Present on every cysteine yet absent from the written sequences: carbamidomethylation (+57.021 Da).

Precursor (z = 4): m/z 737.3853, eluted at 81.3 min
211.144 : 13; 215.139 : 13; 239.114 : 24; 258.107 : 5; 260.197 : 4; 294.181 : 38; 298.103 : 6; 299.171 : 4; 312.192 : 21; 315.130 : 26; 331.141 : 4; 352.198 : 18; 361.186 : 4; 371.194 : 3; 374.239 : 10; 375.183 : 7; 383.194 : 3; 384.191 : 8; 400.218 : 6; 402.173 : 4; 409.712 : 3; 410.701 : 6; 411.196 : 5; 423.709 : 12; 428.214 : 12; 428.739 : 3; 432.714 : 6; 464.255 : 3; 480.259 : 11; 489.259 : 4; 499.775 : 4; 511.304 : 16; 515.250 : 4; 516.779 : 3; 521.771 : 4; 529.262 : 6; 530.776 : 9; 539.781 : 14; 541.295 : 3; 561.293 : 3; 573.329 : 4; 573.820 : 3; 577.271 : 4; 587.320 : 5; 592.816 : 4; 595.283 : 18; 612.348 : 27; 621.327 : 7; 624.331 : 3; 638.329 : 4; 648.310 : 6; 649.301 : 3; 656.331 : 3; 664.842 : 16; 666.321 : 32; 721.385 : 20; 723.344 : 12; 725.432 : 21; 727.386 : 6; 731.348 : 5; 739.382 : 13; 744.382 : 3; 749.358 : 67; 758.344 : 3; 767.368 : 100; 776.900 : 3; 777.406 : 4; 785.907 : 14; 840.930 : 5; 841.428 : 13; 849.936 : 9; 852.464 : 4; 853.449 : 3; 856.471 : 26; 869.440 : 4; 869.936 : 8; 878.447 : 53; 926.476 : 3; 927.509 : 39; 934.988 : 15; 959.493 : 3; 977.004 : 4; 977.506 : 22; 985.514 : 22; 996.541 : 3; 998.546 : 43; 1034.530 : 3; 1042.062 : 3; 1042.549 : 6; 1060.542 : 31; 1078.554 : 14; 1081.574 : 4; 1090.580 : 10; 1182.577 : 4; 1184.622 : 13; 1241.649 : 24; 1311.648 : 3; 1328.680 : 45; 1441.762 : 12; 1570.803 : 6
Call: THLQDATPLTLGQEISGWAAMLTHNLK
Confidence: 99%
Next best: -
Mods: none; Molecular formula: C130H208N36O40S; Intensity explained: 92%; Backbone bonds with an ion: 24 of 26; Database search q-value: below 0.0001; Source protein: Fumarate hydratase class II (fumC, Q7N4H8); Residues: 187-213; Taxon: Photorhabdus laumondii; Observed mass: 2945.512 Da; Stretches of unproven order: T1-H2, L26-K27
Fragment matches:
ion	m/z
b7	767.368
b7-H2O	749.358
y16++	878.447
y12	1328.680
y9	998.546
y8	927.509
int TPL-H2O	294.181
b6	666.321
b10-H2O	1060.542
y5	612.348
y7	856.471
int QDA	315.130
y11	1241.649
b2	239.114
b9	977.506
y18++	985.514
int TPL	312.192
y6	725.432
y13++	721.385
b3	352.198
b5	595.283
y4	511.304
y12++	664.842
y17++	934.988
y14++	785.907
b10	1078.554
b10++	539.781
a7	739.382
y10	1184.622
int LT	215.139
y15-NH3++	841.428
int PL	211.144
b8-H2O++	423.709
int LQDA	428.214
y13	1441.762
b4	480.259
y20++	1090.580
y3	374.239
y15++	849.936
b10-H2O++	530.776
y16-NH3++	869.936
b7++	384.191
y11++	621.327
b7-H2O++	375.183
y19++ 13C	1042.549
b6-H2O	648.310
b8++	432.714
y14	1570.803
int TLGQ	400.218
y20+++	727.386
y15-H2O++	840.930
int QE	258.107
b11-H2O++	587.320
y20-H2O++	1081.574
int SGW	331.141
int LGQ	299.171
b5-H2O	577.271
y10++	592.816
int SGWA	402.173
b9++	489.259
y9++	499.775
y18-NH3++	977.004
a6	638.329
y14-H2O++ 13C	777.406
y16-H2O++	869.440
y2	260.197
y8++	464.255
y19++	1042.062
int QEI	371.194
y14-H2O++	776.900
y7++	428.739
b9-H2O	959.493
b16++	853.449
y12-NH3	1311.648
b6-NH3	649.301
y12-NH3++	656.331
b14-H2O++	744.382
y17-NH3++	926.476

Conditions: Source organism: Photorhabdus laumondii. Enzymatic digestion was performed using trypsin. The data come from Q Exactive.